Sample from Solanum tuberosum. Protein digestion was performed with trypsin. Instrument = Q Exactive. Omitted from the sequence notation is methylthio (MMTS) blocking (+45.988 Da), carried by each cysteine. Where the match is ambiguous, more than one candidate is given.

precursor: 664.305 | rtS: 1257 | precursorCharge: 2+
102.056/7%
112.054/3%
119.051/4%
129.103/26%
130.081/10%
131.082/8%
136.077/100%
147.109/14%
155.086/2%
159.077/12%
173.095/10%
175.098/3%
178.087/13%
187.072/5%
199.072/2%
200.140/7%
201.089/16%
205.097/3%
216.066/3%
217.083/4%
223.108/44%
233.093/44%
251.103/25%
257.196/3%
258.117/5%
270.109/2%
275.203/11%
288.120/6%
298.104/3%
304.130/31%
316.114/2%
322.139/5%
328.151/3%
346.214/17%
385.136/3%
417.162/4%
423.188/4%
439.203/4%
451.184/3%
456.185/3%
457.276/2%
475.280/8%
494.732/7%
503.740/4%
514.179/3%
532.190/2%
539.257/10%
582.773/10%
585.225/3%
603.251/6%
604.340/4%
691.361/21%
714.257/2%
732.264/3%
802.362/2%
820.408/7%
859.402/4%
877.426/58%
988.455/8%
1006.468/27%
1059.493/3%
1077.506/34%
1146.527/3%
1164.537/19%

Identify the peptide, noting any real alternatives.
YSAEGESEEAKK
P(correct): 99%
Alternatives: n/a

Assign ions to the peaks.
691.361,y6
820.408,y7 +E
877.426,y8 +G
1006.468,y9 +E
503.740,y9++
1077.506,y10 +A
539.257,y10++
1164.537,y11 +S
582.773,y11++
251.103,b2 +YS
322.139,b3 +A
451.184,b4 +E
129.103,y1-H2O
257.196,y2-H2O
457.276,y4-H2O
988.455,y9-H2O
494.732,y9-H2O++
1059.493,y10-H2O
1146.527,y11-H2O
233.093,b2-H2O
304.130,b3-H2O
223.108,a2
423.188,a4
131.082,internal SA-CO
159.077,internal SA
187.072,internal EG
199.072,internal ES-H2O
200.140,internal AK
201.089,internal AE
217.083,internal ES
270.109,internal SAE-H2O
288.120,internal SAE
298.104,internal EGE-H2O
316.114,internal EGE
417.162,internal SEEA
102.056,imm(E)
136.077,imm(Y)